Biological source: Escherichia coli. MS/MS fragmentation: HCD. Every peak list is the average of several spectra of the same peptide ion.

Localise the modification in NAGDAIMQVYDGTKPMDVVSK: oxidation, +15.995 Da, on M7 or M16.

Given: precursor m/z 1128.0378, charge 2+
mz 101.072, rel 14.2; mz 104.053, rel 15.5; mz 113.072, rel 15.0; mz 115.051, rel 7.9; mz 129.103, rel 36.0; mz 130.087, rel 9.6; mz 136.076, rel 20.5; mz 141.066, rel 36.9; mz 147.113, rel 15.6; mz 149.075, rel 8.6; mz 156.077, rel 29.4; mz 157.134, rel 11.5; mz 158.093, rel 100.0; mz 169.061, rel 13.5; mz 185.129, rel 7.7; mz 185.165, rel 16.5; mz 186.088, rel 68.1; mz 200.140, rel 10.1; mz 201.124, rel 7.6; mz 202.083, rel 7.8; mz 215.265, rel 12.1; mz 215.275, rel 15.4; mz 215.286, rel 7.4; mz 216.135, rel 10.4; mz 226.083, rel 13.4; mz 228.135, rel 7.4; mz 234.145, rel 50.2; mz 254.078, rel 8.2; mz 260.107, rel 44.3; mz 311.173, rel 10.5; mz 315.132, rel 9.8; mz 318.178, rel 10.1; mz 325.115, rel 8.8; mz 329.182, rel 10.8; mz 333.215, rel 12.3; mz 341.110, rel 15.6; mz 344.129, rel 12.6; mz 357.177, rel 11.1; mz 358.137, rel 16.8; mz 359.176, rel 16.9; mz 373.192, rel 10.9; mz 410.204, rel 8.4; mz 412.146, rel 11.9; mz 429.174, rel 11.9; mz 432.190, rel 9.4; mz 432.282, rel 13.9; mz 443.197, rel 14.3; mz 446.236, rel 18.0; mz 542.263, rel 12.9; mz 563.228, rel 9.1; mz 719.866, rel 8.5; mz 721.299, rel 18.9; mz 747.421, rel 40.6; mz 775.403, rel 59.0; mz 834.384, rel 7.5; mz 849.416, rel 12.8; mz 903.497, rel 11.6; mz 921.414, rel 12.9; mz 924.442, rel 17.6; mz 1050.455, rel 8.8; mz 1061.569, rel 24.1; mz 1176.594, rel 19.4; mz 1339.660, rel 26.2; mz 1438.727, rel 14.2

Placement on M7 fits y7 at 775.403, y10 at 1061.569 and y12 at 1339.660; placement on M16 does not. Answer: M7 (NAGDAIM(ox)QVYDGTKPMDVVSK).

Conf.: 0.99
Marked peaks:
Q immonium: 101.07
M immonium: 104.05
y1-H2O: 129.10
y1-NH3: 130.09
Y immonium: 136.08
y1: 147.11
internal AI-CO: 157.13
a2: 158.09
b2-NH3: 169.06
internal AI: 185.13
b2: 186.09
internal QV-CO: 200.14
y2-H2O: 216.14
b3-NH3: 226.08
internal QV: 228.14
y2: 234.15
internal AGDA: 315.13
y3: 333.22
b4-NH3: 341.11
internal PMD: 344.13
internal GDAI: 357.18
b4: 358.14
b5-NH3: 412.15
b5: 429.17
y4: 432.28
internal PMDV: 443.20
b6: 542.26
y13^2: 719.87
y7: 775.40
y8: 903.50
y10: 1061.57
y11: 1176.59
y12: 1339.66
y13: 1438.73